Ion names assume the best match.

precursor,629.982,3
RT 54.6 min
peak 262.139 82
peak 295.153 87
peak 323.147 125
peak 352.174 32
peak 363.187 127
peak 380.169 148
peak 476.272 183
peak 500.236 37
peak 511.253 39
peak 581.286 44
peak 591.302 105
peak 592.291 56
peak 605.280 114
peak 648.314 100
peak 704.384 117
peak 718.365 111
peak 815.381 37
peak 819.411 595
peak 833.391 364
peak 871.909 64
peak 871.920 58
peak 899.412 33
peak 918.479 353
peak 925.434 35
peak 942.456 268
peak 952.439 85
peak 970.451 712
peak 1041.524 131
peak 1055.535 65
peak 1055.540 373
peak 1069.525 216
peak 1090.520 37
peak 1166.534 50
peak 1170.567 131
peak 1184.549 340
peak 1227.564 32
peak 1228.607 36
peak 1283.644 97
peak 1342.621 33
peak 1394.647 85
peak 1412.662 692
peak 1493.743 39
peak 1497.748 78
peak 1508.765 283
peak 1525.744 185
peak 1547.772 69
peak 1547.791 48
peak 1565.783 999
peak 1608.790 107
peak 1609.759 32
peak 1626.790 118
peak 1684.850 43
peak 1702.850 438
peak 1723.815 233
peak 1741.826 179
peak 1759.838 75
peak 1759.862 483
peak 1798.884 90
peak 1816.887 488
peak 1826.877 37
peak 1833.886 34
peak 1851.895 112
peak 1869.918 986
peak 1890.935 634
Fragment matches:
| m/z | ion |
|---|---|
| 262.139 | y2 |
| 363.187 | y3 |
| 476.272 | y4 |
| 591.302 | y5 |
| 704.384 | y6 |
| 819.411 | y7 |
| 918.479 | y8 |
| 1055.535 | y9 |
| 1170.567 | y10 |
| 1283.644 | y11 |
| 1508.765 | y13 |
| 1565.783 | y14 |
| 1702.850 | y15 |
| 1759.862 | y16 |
| 1816.887 | y17 |
| 323.147 | b4 |
| 380.169 | b5 |
| 605.280 | b7 |
| 718.365 | b8 |
| 833.391 | b9 |
| 970.451 | b10 |
| 1069.525 | b11 |
| 1184.549 | b12 |
| 1412.662 | b14 |
| 1525.744 | b15 |
| 1626.790 | b16 |
| 1741.826 | b17 |
| 1547.772 | y14-H2O |
| 871.920 | y16-NH3^2 |
| 1798.884 | y17-H2O |
| 815.381 | b9-H2O |
| 952.439 | b10-H2O |
| 1166.534 | b12-H2O |
| 1394.647 | b14-H2O |
| 1608.790 | b16-H2O |
| 1609.759 | b16-NH3 |
| 1723.815 | b17-H2O |
| 295.153 | a4 |
| 352.174 | a5 |
| 942.456 | a10 |
| 1041.524 | a11 |
| 1497.748 | a15 |
Assignment: AGGHGPQLDHVDIDLTDK (prob. 0.99)
Formula: C80H126N24O29; Intensity explained: 76%; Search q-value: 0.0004; Peptide ends: one end was not made by the enzyme

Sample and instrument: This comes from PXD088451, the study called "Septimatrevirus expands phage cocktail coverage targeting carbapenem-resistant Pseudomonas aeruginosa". The proteins were cleaved with trypsin. Recorded on timsTOF HT.